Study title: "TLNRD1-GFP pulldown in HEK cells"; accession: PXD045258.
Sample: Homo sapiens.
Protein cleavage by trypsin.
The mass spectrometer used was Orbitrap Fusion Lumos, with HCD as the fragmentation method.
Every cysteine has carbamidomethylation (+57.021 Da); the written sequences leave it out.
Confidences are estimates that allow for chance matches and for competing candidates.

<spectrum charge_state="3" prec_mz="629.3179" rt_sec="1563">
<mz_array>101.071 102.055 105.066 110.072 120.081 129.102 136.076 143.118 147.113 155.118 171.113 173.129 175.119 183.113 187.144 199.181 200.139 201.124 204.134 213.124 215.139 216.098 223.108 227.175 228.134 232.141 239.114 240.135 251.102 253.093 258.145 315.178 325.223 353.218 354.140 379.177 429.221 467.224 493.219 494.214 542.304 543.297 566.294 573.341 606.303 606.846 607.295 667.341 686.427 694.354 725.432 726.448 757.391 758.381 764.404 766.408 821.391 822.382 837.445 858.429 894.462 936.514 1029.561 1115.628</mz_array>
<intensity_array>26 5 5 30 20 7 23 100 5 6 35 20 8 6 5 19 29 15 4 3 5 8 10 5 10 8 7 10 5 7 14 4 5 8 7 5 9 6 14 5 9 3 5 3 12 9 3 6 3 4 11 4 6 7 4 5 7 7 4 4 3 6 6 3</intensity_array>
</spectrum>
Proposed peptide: GLSILTHDVQ(+0.98)SQLNM(+15.99)GR
Probability: 60%
Not ruled out: GLSILTHDVQSQ(+0.98)LNM(+15.99)GR (35%)
The site of the modification is ambiguous.
Observed mass: 1884.932 Da
Assignments (first sequence): {"175.119": "y(1)", "232.141": "y(2)", "379.177": "y(3)", "493.219": "y(4)", "606.303": "y(5)", "821.391": "y(7)", "858.429": "y(15) 2+", "171.113": "b(2)", "258.145": "b(3)", "837.445": "b(8)", "936.514": "b(9)", "315.178": "y(3)-CH4SO", "429.221": "y(4)-CH4SO", "542.304": "y(5)-CH4SO", "757.391": "y(7)-CH4SO", "240.135": "b(3)-H2O", "353.218": "b(4)-H2O", "143.118": "a(2)", "173.129": "internal-LS-CO", "183.113": "internal-LS-H2O", "187.144": "internal-LT-CO", "199.181": "internal-IL-CO", "200.139": "internal-LN-CO", "201.124": "internal-LS", "215.139": "internal-LT", "216.098": "internal-SQ", "227.175": "internal-IL", "228.134": "internal-LN", "239.114": "internal-TH", "253.093": "internal-HD", "354.140": "internal-THD", "467.224": "internal-LTHD", "101.071": "imm(Q)", "110.072": "imm(H)"}